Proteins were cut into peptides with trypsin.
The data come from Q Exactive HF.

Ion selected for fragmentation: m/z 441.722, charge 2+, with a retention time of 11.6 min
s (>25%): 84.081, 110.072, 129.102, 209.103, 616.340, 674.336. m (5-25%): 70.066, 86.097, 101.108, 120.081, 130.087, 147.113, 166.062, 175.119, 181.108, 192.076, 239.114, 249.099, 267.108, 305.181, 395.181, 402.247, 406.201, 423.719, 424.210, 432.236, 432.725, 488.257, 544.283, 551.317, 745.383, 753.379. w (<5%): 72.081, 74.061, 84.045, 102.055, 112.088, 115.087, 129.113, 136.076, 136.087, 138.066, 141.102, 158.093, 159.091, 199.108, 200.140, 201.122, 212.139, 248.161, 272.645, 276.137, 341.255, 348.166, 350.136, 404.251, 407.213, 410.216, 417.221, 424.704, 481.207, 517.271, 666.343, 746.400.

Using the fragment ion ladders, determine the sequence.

Since the precursor at m/z 441.722 has charge 2+, its neutral mass is 881.429 Da.

Series: y; read from: C-terminus; start: water plus a proton (19.018):
y1 175.119: +156.101 = R
y3 402.247: +227.128 = possibly A + R, or L/I + N, or Q + V (order not shown)
y4 517.271: +115.024 = D
y5 616.340: +99.069 = V
y6 745.383: +129.043 = E
From the last y ion to the whole peptide (MH+): 137.05 = H

b series | from N-terminus | start H+ (1.007):
b2 267.108: +266.101 = possibly E + H (order not shown)
b4 481.207: +214.099 = possibly D + V (order not shown)
Delta (MH+ - H2O - last b): 383.22 = a stretch of undetermined residues

What the steps support is HEVD[227.128 Da]R; they leave the rest open.

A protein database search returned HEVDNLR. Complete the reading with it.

Gap 227.128 -> NL (227.127)
Its calculated mass is 881.436 Da, and the precursor gives 881.429.

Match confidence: 0.90
Fragment matches: 110.072 = immonium H, 616.340 = y5+, 86.097 = immonium L/I, 267.108 = b2+, 239.114 = a2+, 175.119 = y1+, 402.247 = y3+, 745.383 = y6+, 249.099 = b2-H2O+, 72.081 = immonium V, 517.271 = y4+, 129.113 = immonium R, 102.055 = immonium E, 348.166 = b3-H2O+, 158.093 = y1-NH3+, 84.045 = immonium E-H2O, 481.207 = b4+, 112.088 = immonium R-NH3
Probably co-isolated: KSDFVGTK, charge 2, m/z 441.24; its peaks: 147.113 = y1+, 248.161 = y2+, 305.181 = y3+, 404.251 = y4+, 551.317 = y5+, 666.343 = y6+, 753.379 = y7+